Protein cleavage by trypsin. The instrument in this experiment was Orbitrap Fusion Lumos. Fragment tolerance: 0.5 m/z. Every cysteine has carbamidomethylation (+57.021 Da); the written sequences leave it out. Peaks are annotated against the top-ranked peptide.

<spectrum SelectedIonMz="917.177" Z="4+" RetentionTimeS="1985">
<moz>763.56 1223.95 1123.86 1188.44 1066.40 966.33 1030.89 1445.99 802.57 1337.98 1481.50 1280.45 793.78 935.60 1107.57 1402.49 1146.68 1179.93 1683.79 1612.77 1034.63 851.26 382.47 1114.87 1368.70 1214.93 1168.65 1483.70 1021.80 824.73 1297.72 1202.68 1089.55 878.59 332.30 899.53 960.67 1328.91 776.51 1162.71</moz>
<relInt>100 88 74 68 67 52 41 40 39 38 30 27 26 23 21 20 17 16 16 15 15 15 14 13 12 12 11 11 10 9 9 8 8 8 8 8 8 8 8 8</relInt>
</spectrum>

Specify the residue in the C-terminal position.
Arginine [R].

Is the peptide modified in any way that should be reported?
None.

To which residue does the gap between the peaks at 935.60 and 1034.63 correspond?
The peaks are 99.03 apart, matching valine (V) with residue mass 99.07.

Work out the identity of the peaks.
382.47 -> y(6)^2 or b(5)-H2O; 763.56 -> y(6); 776.51 -> b(9); 793.78 -> y(14)^2; 851.26 -> y(15)^2; 878.59 -> y(7); 935.60 -> y(8); 966.33 -> y(17)^2; 1021.80 -> y(18)-H2O^2; 1030.89 -> y(18)^2; 1034.63 -> y(9); 1066.40 -> y(19)^2; 1089.55 -> b(12)-H2O; 1107.57 -> b(12); 1114.87 -> y(20)-H2O^2; 1123.86 -> y(20)^2; 1162.71 -> y(10); 1188.44 -> y(21)^2; 1202.68 -> b(13)-H2O; 1214.93 -> y(22)-H2O^2; 1223.95 -> y(22)^2; 1280.45 -> y(23)^2; 1328.91 -> y(24)-H2O^2; 1337.98 -> y(24)^2; 1402.49 -> y(25)^2; 1445.99 -> y(26)^2; 1481.50 -> y(27)^2

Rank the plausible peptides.
  DGLGGASFASEDLAEDAETEDRPAVQVGDPYAEKR (99%)